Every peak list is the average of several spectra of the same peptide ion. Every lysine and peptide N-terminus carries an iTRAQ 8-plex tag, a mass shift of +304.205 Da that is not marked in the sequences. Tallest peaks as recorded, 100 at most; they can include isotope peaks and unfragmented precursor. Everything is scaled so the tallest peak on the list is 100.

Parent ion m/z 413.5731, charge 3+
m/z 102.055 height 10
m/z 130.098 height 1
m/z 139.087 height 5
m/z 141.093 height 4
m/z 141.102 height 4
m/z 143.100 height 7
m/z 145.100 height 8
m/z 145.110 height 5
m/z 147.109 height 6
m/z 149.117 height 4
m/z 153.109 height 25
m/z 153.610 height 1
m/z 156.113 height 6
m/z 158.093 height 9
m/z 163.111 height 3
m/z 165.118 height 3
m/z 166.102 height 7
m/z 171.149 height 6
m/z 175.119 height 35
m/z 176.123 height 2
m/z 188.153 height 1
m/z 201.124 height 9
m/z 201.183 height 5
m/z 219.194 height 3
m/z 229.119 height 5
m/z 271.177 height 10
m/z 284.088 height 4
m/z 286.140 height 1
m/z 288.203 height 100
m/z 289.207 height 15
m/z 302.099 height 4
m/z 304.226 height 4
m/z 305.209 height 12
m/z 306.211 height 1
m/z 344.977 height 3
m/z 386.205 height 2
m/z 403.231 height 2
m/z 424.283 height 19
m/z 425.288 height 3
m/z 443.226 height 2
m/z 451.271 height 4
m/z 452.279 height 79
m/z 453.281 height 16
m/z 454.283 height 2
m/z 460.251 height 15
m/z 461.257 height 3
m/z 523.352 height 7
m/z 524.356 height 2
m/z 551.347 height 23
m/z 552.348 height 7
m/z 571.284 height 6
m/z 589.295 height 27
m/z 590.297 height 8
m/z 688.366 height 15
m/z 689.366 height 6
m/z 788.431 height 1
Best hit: FVVEGDLR [confident]
Modified residues: only the fixed ones
Formula: C49[13C]7H91N14[15N]O16
Share of listed intensity explained: 80%
Protein match: Small ribosomal subunit protein uS13 (rpsM, P0A7S9)
Residues: 63-70
Protein's organism: Escherichia coli
Order not fixed by the main ion series: none
Annotated peaks:
| m/z | ion |
|---|---|
| 288.20 | y2 |
| 452.28 | b1 |
| 175.12 | y1 |
| 589.30 | y5 |
| 551.35 | b2 |
| 424.28 | a1 |
| 453.28 | b1 M+1 |
| 289.21 | y2 M+1 |
| 460.25 | y4 |
| 688.37 | y6 |
| 305.21 | tag ion |
| 102.06 | immonium E |
| 271.18 | y2-NH3 |
| 201.12 | int VE-CO |
| 158.09 | y1-NH3 |
| 590.30 | y5 M+1 |
| 523.35 | a2 |
| 552.35 | b2 M+1 |
| 689.37 | y6 M+1 |
| 571.28 | y5-H2O |
| 229.12 | int VE |
| 302.10 | int EGD |
| 284.09 | int EGD-H2O |
| 461.26 | y4 M+1 |
| 425.29 | a1 M+1 |
| 454.28 | b1 M+2 |
| 176.12 | y1 M+1 |
| 403.23 | y3 |
| 443.23 | y4-NH3 |
| 524.36 | a2 M+1 |
| 386.21 | y3-NH3 |
| 286.14 | int VEG |
| 306.21 | tag ion M+1 |

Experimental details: The sample originates from Escherichia coli. Precursor fragmentation: HCD.